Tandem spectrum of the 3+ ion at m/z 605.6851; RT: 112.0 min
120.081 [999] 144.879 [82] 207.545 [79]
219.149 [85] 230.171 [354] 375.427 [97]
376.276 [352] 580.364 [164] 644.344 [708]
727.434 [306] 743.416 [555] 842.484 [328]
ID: (tmt)-TTPDVVFVFGFK(tmt) - 0.99
Mods: a TMT 6/10/11-plex tag on the N-terminus and a TMT 6/10/11-plex tag on K12
Share of listed intensity explained: 92%
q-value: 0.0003
Protein match: 40S ribosomal protein S24 (rps24, B7ZD34)
Location: 50-61
Species: Danio rerio
Marked peaks:
120.081	imm. F
230.171	intact tag
376.276	y1
580.364	y3
644.344	b4
727.434	y4
743.416	b5
842.484	b6

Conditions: This one is from Danio rerio. Sample details: material: testis; time: 21 days exposure. The proteins had been digested by trypsin. Acquired on Q Exactive.